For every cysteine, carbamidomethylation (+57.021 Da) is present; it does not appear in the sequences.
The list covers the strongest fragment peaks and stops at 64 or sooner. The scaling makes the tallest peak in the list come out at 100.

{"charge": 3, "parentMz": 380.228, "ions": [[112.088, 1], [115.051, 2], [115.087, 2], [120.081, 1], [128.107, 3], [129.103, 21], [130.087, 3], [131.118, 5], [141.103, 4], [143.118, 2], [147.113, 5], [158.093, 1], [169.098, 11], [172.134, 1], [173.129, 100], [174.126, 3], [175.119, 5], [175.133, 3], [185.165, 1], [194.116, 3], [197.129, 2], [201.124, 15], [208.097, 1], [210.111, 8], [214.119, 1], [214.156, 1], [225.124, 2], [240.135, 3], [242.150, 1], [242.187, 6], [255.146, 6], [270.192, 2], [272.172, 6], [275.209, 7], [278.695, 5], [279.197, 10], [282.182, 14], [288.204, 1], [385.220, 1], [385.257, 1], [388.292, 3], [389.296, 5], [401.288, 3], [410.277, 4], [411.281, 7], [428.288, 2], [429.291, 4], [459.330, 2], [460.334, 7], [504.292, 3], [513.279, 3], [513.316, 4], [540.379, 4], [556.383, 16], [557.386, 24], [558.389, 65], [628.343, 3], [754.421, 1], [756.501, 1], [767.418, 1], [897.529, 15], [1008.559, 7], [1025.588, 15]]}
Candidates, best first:
* IQLRDQLPR (99%)
Mods: none | Molecular formula: C49H87N17O14 | Cleavages seen: 7 of 8 | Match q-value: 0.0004 | Protein: rRNA-processing protein UTP23 homolog (Utp23, Q9CX11) | Location: 43-51 | Taxon: Mus musculus | Neutral mass: 1137.662 Da | Order taken from the database: L3-R4
Peak assignments:
m/z 112.09: Imm-R-NH3
m/z 158.09: y_1-NH3
m/z 175.12: y_1
m/z 214.16: a_2
m/z 225.12: b_2-NH3
m/z 242.15: b_2
m/z 255.15: y_2-NH3
m/z 272.17: y_2
m/z 385.26: y_3
m/z 504.29: y_8-H2O++
m/z 513.32: y_4
m/z 628.34: y_5
m/z 754.42: b_6
m/z 767.42: y_6-NH3
m/z 897.53: y_7
m/z 1008.56: y_8-NH3
m/z 1025.59: y_8

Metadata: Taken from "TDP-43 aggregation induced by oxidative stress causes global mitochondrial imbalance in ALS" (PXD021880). The specimen is from Mus musculus. The proteins underwent trypsin digestion. The instrument in this experiment was Q Exactive HF. Charge deconvolution was applied to those fragments whose charge was readable.